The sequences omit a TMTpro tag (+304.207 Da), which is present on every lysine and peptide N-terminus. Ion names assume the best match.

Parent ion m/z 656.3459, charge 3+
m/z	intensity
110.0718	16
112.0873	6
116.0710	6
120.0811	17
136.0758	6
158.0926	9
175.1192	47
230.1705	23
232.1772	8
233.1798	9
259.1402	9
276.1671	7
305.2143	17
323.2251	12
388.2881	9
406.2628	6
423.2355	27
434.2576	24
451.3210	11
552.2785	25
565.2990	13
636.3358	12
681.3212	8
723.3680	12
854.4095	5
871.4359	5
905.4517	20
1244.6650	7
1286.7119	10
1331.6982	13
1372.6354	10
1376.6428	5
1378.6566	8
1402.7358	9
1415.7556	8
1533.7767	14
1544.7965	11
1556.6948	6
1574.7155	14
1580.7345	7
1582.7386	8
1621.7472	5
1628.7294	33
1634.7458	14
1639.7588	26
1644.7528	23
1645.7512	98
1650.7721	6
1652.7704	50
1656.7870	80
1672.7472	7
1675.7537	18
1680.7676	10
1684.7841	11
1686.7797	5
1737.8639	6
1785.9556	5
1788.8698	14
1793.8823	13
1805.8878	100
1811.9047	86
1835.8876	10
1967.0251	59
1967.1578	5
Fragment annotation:
175.1192,y1+ +R
276.1671,y2+ +T
423.2355,y3+ +F
552.2785,y4+ +E
681.3212,y5+ +E
1244.6650,y7+ +MK
1331.6982,y8+ +S
1402.7358,y9+ +A
1533.7767,y10+ +M
434.2576,b1+ +E
565.2990,b2+ +M
636.3358,b3+ +A
723.3680,b4+ +S
854.4095,b5+ +M
1286.7119,b6+ +K
1415.7556,b7+ +E
1544.7965,b8+ +E
158.0926,y1-NH3+
259.1402,y2-NH3+
406.2628,a1+
1967.0251,p+
112.0873,Imm-R-NH3
120.0811,Imm-F
305.2143,tag ion
Suggested sequence: EMASMKEEFTR
P(correct): 0.99
Mods: only the fixed ones; Chemical formula: C72[13C]14H141N17[15N]4O26S2; Monoisotopic mass: 1966.0149 Da; Intensity explained: 32%; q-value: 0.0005; Protein's organism: Homo sapiens; Stretches of unproven order: none

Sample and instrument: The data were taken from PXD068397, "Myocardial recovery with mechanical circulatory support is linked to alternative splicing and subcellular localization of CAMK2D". The biological source of the sample is Homo sapiens. The digesting enzyme was trypsin. Tandem mass spectra were obtained on Q Exactive HF-X. Charge deconvolution was applied to those fragments whose charge was readable.